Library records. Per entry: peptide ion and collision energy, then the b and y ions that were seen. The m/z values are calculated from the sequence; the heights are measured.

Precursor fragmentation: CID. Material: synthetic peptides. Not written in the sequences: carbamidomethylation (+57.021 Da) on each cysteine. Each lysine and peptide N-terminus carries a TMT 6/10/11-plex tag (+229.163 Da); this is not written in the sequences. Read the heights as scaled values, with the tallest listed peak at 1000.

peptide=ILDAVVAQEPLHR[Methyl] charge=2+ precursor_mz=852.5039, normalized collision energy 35
'326.194' '20' y2
'343.254' '180' b1
'456.338' '150' b2
'531.806' '10' y9(2+)
'536.330' '270' y4
'571.365' '600' b3
'642.402' '1000' b4
'665.373' '70' y5
'681.380' '10' y12(2+)
'741.471' '360' b5
'758.440' '70' b12(2+)
'793.432' '150' y6
'840.539' '210' b6
'864.469' '220' y7
'911.576' '190' b7
'963.537' '300' y8
'1039.635' '100' b8
'1062.605' '990' y9
'1133.643' '620' y10
'1168.677' '280' b9
'1248.670' '210' y11
'1361.754' '230' y12
'1378.814' '40' b11
'1515.873' '70' b12

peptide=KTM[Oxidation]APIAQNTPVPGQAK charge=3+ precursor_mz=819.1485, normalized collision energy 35
'344.742' '20' b2(2+)
'365.226' '140' y5(2+)
'376.276' '70' y1
'414.761' '20' y6(2+)
'447.313' '50' y2
'453.778' '40' b4(2+)
'463.287' '60' y7(2+)
'513.811' '30' y8(2+)
'558.846' '50' b6(2+)
'575.371' '20' y3
'594.365' '30' b7(2+)
'632.393' '50' y4
'658.394' '180' b8(2+)
'670.380' '40' y11(2+)
'688.476' '30' b2
'715.416' '240' b9(2+)
'726.922' '30' y12(2+)
'729.446' '660' y5
'765.939' '1000' b10(2+)
'775.449' '280' y13(2+)
'810.967' '100' y14(2+)
'828.514' '30' y6
'835.511' '20' b3
'864.000' '640' b12(2+)
'884.485' '10' y15(2+)
'906.548' '50' b4
'912.526' '20' b13(2+)
'925.567' '620' y7
'941.037' '20' b14(2+)
'1026.615' '90' y8
'1040.585' '20' b16(2+)
'1116.685' '30' b6
'1140.657' '100' y9
'1187.722' '40' b7
'1268.716' '20' y10
'1315.781' '30' b8
'1429.824' '20' b9
'1530.871' '50' b10

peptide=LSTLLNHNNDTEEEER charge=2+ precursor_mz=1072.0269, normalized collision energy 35
'304.162' '40' y2
'343.254' '100' b1
'430.286' '120' b2
'433.204' '130' y3
'531.334' '180' b3
'562.247' '200' y4
'618.849' '10' b9(2+)
'636.758' '10' y10(2+)
'644.418' '390' b4
'676.362' '60' b10(2+)
'691.289' '60' y5
'693.779' '20' y11(2+)
'750.321' '10' y12(2+)
'757.502' '420' b5
'791.407' '60' b12(2+)
'792.337' '1000' y6
'806.864' '20' y13(2+)
'855.928' '40' b13(2+)
'857.387' '20' y14(2+)
'871.545' '480' b6
'900.903' '100' y15(2+)
'907.364' '100' y7
'920.450' '20' b14(2+)
'984.971' '170' b15(2+)
'1008.604' '340' b7
'1021.407' '220' y8
'1122.647' '130' b8
'1135.450' '290' y9
'1236.690' '70' b9
'1272.509' '440' y10
'1351.717' '670' b10
'1386.552' '500' y11
'1452.764' '20' b11
'1499.636' '260' y12
'1581.807' '110' b12
'1612.720' '100' y13
'1710.850' '70' b13
'1713.767' '50' y14
'1800.799' '130' y15
'1839.892' '110' b14
'1968.935' '150' b15